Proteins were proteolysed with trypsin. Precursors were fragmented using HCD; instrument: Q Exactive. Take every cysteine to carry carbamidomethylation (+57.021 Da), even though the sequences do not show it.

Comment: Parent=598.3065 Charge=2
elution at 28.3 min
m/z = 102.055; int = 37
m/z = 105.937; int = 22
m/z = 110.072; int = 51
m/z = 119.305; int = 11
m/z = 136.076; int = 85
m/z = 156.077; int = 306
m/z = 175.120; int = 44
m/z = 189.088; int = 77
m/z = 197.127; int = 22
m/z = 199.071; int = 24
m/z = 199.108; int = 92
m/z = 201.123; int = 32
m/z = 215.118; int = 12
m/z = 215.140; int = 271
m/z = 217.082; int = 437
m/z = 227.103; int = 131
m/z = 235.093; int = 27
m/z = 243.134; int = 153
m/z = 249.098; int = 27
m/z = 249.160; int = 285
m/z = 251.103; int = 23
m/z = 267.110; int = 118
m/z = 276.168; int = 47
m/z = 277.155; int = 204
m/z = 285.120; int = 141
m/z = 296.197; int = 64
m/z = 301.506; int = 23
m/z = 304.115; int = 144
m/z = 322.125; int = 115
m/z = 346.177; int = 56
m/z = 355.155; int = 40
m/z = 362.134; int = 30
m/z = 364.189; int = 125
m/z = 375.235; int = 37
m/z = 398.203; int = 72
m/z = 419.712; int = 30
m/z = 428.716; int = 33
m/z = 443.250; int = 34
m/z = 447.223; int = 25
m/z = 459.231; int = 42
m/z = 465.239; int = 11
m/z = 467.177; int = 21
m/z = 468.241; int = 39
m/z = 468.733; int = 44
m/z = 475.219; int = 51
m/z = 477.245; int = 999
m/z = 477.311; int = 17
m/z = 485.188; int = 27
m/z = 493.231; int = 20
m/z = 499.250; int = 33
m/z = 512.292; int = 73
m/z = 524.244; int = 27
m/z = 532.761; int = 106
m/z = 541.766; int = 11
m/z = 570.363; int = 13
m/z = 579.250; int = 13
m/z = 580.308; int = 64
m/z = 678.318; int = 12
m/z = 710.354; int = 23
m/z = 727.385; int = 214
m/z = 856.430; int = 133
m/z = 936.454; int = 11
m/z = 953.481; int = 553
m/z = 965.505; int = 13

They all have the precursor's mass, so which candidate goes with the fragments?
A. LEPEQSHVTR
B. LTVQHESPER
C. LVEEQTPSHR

Final answer: A, LEPEQSHVTR. For the b and y ions, the match counts are 11 for A, 4 for B and 2 for C.

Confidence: 0.99
Interpreted peaks: 102.055 [Imm-E], 110.072 [Imm-H], 175.120 [y_1], 199.108 [EP-CO internal], 201.123 [VT internal], 215.140 [a_2], 227.103 [EP internal], 243.134 [b_2], 276.168 [y_2], 375.235 [y_3], 419.712 [y_7-H2O^2+], 428.716 [y_7^2+], 468.241 [y_8-H2O^2+], 468.733 [y_8-NH3^2+], 477.245 [y_8^2+], 512.292 [y_4], 532.761 [y_9-H2O^2+], 541.766 [y_9^2+], 579.250 [PEQSH internal], 678.318 [PEQSHV internal], 710.354 [y_6-NH3], 727.385 [y_6], 856.430 [y_7], 936.454 [y_8-NH3], 953.481 [y_8]